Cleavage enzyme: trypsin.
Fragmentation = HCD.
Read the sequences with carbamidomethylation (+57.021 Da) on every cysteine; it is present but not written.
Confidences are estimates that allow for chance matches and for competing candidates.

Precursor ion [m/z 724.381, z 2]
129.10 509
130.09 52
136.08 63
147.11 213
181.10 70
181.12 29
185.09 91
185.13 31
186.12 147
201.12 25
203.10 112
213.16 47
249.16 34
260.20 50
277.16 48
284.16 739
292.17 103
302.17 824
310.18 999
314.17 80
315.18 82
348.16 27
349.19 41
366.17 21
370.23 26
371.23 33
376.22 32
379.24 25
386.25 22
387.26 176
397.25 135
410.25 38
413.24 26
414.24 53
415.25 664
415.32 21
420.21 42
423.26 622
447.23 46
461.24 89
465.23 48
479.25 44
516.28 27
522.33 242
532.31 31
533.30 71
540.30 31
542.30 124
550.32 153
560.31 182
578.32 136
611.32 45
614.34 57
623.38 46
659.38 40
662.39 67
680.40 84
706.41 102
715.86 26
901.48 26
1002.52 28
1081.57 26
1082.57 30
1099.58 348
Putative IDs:
- YGKPTNQGVNELK: strong, 85%
- something else: very weak, 15%
Mods: none; Elemental formula: C63H102N18O21; Matched intensity: 18%; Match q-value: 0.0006; Measured neutral mass: 1446.747 Da; Termini: one end was not made by the enzyme
Fragment assignments:
ion	m/z
y(1)-H2O	129.10
y(1)-NH3	130.09
imm Y	136.08
y(1)	147.11
y(2)	260.20
b(3)	349.19
y(3)-H2O	371.23
y(11)(2+)	614.34
y(6)	659.38
precursor-NH3(2+)	715.86
y(8)	901.48
y(9)	1002.52
y(10)-H2O	1081.57
y(10)-H2O iso1	1082.57
y(10)	1099.58